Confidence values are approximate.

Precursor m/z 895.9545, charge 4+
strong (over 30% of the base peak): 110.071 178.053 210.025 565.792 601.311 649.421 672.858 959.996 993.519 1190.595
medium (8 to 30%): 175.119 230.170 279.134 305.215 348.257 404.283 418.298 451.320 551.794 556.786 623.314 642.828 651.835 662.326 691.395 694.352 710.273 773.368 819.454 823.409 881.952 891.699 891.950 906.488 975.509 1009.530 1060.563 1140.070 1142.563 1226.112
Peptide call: [TMTpro]-VASEQSSHATC[Carbamidomethyl]TVGVW[Trp->Kynurenin]IDAGSRYETEK[TMTpro], high
Modifications: a TMTpro tag on the N-terminus, carbamidomethylation on C11, oxidation to kynurenine on W16 and a TMTpro tag on K27
Elemental formula: C140[13C]14H244N38[15N]4O53S
Matched intensity: 58%
Bond coverage: 13 of 26
Source protein: Cytochrome b-c1 complex subunit 1, mitochondrial (Uqcrc1, Q9CZ13)
Location: 59-85
Residues the ladder does not order: A2-E4, C11-T12, G14-V15, W16-D18, A19-E26
Labelled peaks: y1 at 451.320 | y9++ at 672.858 | y12++ at 881.952 | y14++ at 959.996 | y15++ at 1009.530 | y17++ at 1140.070 | y18++ at 1190.595 | y19++ at 1226.112 | b1 at 404.283 | b4 at 691.395 | b5 at 819.454 | b6 at 906.488 | b7 at 993.519 | b8++ at 565.792 | b9++ at 601.311 | b10++ at 651.835 | b7-H2O at 975.509 | b8-H2O++ at 556.786 | b10-H2O++ at 642.828 | b12-H2O++ at 773.368 | parent-NH3++++ at 891.699 | immonium H at 110.071 | tag ion at 305.215 | parent-NH3++++ isotope at 891.950

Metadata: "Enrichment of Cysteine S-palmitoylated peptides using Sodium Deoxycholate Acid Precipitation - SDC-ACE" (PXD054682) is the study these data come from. The study's record names Acyrthosiphon pisum and Mus musculus. Experimental condition: material: tissue membrane protein fraction (pooled TMT mix of six tissues); tmt channels: kidney, heart, brain, liver, brown adipose tissue, white adipose tissue (2 replicates each), tissue mixture; extract: SDC-ACE enriched de-palmitoylated peptides; method: TMTpro labelling, high pH RP fractionation, Orbitrap Exploris 480, HCD; fraction: high pH fraction 05. Enzyme: trypsin. Fragmentation by HCD.